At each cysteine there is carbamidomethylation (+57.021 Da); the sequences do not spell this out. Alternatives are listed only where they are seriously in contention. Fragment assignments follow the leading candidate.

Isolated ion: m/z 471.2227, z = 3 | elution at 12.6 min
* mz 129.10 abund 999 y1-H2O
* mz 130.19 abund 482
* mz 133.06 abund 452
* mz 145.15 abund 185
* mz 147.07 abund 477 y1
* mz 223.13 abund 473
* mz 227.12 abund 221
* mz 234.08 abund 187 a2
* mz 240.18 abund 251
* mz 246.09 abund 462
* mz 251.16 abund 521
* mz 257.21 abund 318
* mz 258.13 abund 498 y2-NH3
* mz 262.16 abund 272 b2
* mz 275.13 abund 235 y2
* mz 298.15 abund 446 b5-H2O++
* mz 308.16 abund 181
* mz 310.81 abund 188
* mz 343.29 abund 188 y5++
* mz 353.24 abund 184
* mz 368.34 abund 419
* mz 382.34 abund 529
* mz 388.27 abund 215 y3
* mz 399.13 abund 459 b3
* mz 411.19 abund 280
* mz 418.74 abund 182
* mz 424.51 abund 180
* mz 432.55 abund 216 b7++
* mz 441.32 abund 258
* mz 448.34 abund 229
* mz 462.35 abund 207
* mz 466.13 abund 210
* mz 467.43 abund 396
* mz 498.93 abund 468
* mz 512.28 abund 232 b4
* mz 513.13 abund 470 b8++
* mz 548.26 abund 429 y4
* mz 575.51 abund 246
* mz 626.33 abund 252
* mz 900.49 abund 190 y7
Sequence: TCHLTNHCIQK
ID confidence: 0.99
Other possibilities: none
PTMs: only the fixed ones | Elemental formula: C57H94N20O18S2 | Theoretical neutral mass: 1410.6496 Da | Error: -2.4 ppm | Backbone bonds with an ion: 8 of 10 | Precursor neutral mass: 1410.646 Da | Order not shown by the fragments: T1-C2, T5-N6

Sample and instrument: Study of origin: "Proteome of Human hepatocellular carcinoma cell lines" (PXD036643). The origin of the sample is Homo sapiens. The sample: run type: fraction series; strain: HCCLM3; material: cultured cells; health: hepatocellular carcinoma; medium: DMEM with 10% fetal bovine serum; extract: whole-cell lysate tryptic peptides, high-pH reversed-phase fractionated; fraction: 3. The digestion used trypsin. Instrument = Q Exactive HF; fragmentation = HCD. Fragments were measured at unit resolution, so match them within 0.5 m/z.